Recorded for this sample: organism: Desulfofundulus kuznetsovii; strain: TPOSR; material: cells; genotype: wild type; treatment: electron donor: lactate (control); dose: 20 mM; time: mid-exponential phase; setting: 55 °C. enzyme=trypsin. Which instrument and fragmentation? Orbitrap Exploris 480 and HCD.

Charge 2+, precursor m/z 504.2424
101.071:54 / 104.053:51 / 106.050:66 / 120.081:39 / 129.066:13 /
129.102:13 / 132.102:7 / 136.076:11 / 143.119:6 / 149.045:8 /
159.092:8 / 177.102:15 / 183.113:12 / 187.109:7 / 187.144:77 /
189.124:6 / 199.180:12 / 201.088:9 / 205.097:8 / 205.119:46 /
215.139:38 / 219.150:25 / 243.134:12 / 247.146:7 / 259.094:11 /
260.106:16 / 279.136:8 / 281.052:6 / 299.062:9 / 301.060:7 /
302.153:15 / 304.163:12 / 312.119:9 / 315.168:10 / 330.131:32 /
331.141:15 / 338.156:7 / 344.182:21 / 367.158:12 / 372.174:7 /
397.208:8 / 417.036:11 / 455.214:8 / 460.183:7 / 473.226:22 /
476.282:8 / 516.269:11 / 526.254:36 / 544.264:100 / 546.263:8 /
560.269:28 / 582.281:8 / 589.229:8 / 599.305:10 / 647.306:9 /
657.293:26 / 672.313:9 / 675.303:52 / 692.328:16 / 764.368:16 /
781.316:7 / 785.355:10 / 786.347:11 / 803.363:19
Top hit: TIEEAMQVS (0.50) / TLEEAMQVS (0.50)
Mass alone cannot separate the I and L versions.
Observed mass: 1006.470 Da
Peak annotations (best match): 101.071: imm Q | 104.053: imm M | 106.050: y1 | 187.109: y2-H2O | 187.144: a2 | 201.088: internal-EA | 205.119: y2 | 215.139: b2 | 243.134: internal-IE | 259.094: internal-EE | 260.106: internal-MQ | 312.119: internal-EEA-H2O | 315.168: y3-H2O | 330.131: internal-EEA | 344.182: b3 | 455.214: b4-H2O | 473.226: b4 | 516.269: a5 | 526.254: b5-H2O | 544.264: b5 | 647.306: a6 | 657.293: b6-H2O | 675.303: b6 | 785.355: b7-H2O | 803.363: b7